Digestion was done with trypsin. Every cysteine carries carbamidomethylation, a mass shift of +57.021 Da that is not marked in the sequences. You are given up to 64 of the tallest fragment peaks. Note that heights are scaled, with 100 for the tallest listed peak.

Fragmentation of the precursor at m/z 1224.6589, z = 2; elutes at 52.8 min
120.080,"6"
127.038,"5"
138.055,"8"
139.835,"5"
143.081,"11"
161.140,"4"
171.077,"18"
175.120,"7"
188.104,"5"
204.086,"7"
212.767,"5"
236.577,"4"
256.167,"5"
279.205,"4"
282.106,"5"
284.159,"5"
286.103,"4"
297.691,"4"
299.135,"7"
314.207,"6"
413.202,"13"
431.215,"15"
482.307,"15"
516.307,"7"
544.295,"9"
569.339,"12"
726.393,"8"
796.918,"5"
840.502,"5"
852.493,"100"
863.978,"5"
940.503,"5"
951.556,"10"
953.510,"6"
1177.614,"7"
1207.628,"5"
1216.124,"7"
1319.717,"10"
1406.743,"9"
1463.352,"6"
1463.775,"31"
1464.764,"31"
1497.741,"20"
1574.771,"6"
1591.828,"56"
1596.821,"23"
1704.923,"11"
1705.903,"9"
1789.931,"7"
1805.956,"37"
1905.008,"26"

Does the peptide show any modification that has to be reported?
No modifications to list.

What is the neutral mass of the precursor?
M = (m/z − 1.00728) × 2 = 2447.303 Da.

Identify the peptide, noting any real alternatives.
ETSLIVTIQGSGSSHVPSVSPPIR, almost certain

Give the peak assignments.
y(8) = 852.493 | y(16) = 1591.828 | y(18) = 1805.956 | y(15) = 1463.775 | y(19) = 1905.008 | b(16) = 1596.821 | b(15) = 1497.741 | b(4) = 431.215 | y(4) = 482.307 | b(4)-18 = 413.202 | y(5) = 569.339 | y(17) = 1704.923 | y(9) = 951.556 | y(13) = 1319.717 | b(5) = 544.295 | y(14) = 1406.743 | b(7)-18 = 726.393 | precursor-17^2+ = 1216.124 | a(5) = 516.307 | y(1) = 175.120 | int. SLI = 314.207 | y(16)-17 = 1574.771 | b(19)^2+ = 940.503 | int. VPS = 284.159

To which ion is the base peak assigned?
The ion y(8) gives the peak at m/z 852.493; it corresponds to the last 8 residues (PSVSPPIR), charge 1+.

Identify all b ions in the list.
b4, b5, b15, b16 and b19.

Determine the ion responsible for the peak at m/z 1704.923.
The signal at m/z 1704.923 corresponds to y(17), namely the last 17 residues (IQGSGSSHVPSVSPPIR), charge 1+.